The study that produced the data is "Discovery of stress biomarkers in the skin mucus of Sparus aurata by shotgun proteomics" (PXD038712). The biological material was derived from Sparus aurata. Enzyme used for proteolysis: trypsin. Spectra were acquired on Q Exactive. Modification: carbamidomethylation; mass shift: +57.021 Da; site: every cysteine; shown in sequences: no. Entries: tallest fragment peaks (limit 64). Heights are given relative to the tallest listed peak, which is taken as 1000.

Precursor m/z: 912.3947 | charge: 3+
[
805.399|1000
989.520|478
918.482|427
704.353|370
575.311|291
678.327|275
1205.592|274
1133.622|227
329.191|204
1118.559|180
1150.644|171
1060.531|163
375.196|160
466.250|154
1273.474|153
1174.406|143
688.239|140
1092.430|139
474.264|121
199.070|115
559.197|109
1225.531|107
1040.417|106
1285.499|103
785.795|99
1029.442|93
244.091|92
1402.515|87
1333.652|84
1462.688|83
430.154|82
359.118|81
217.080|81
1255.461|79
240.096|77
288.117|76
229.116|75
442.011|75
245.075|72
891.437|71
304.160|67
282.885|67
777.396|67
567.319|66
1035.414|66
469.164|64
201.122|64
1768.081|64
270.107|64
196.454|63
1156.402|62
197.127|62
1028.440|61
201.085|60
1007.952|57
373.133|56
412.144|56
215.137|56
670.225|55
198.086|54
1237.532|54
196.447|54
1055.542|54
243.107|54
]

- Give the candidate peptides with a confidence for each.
  GGEDAEEGGQDEVEQSEAITETVAER
Posterior probability: 0.99
Lower-ranked matches: none close

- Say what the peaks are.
  304.160: y2, 375.196: y3, 474.264: y4, 575.311: y5, 704.353: y6, 805.399: y7, 918.482: y8, 989.520: y9, 1118.559: y10, 1205.592: y11, 1333.652: y12, 1462.688: y13, 244.091: b3, 359.118: b4, 430.154: b5, 559.197: b6, 688.239: b7, 1174.406: b12, 1273.474: b13, 1402.515: b14, 1237.532: y23-H2O++, 412.144: b5-H2O, 670.225: b7-H2O, 1156.402: b12-H2O, 1255.461: b13-H2O, 197.127: int IT-H2O, 199.070: int SE-H2O, 201.085: int AE, 201.122: int TV, 215.137: int IT, 217.080: int SE, 229.116: int EV, 243.107: int GGQ, 245.075: int ED, 270.107: int SEA-H2O, 288.117: int SEA, 373.133: int QDE